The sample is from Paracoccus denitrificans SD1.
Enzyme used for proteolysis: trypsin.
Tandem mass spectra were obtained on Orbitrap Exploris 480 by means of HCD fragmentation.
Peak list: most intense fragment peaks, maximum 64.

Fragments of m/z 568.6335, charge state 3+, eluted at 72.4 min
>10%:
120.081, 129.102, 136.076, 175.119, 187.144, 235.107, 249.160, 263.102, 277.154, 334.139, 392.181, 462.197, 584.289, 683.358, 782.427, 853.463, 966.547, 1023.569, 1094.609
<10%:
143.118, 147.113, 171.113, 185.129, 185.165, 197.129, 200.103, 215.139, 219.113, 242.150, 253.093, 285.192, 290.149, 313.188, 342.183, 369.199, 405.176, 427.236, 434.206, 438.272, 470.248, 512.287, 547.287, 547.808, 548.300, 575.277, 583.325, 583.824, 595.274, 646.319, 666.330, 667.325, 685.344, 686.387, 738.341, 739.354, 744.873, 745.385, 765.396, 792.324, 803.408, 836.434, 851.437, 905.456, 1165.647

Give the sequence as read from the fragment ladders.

The precursor is at m/z 568.6335, its charge is 3+, and its neutral mass is 1702.879 Da.

The y ladder begins at 19.018 (water plus a proton) and is read from the C-terminus:
y1 175.119: +156.101 = R
y3 369.199: +194.080 = maybe G + H; order not shown
y4 470.248: +101.049 = T
y5 584.289: +114.041 = N
y6 683.358: +99.069 = V
y7 782.427: +99.069 = V
y8 853.463: +71.036 = A
y9 966.547: +113.084 = L/I
y10 1023.569: +57.022 = G
y11 1094.609: +71.040 = A
y12 1165.647: +71.038 = A
Gap from the last y ion to MH+: 538.24 = a gap that this step does not resolve

Reading from the N-terminal end, the b series starts at a proton (1.007):
b2 277.154: +276.147 = maybe L/I + Y; order not shown
b3 392.181: +115.027 = D
b ion 738.341: +346.160 = a gap that this step does not resolve
b ion 851.437: +113.096 = L/I

Given the precursor mass, the b ion at 392.181 and the y ion at 1165.647 break bonds that are 147.07 apart: F

From these steps alone: [276.147]DFAAGLAVVNT[194.080]R. Leu and Ile weigh the same, so both are written L.

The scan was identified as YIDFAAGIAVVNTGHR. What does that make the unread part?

YI weighs 276.147, for the gap of 276.147.
GH weighs 194.080, for the gap of 194.080.
Total: 1702.879 Da calculated, 1702.879 Da from the precursor.

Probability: 0.99
Explained peaks: immonium F (120.081), immonium Y (136.076), internal-GI-CO (143.118), internal-GI (171.113), y1 (175.119), internal-IA (185.129), internal-AAG (200.103), internal-FA (219.113), internal-DF-CO (235.107), internal-AGI (242.150), a2 (249.160), internal-DF (263.102), b2 (277.154), internal-FAA (290.149), internal-VVN (313.188), internal-DFA (334.139), y6++ (342.183), y3 (369.199), b3 (392.181), internal-DFAA (405.176), y8++ (427.236), y4 (470.248), y10++ (512.287), y11++ (547.808), y12++ (583.325), y12++ isotope (583.824), y5 (584.289), y6-NH3 (666.330), y6 (683.358), b7 (738.341), b15++ (765.396), y7 (782.427), y8-NH3 (836.434), b8 (851.437), y8 (853.463), y9 (966.547), y10 (1023.569), y11 (1094.609), y12 (1165.647)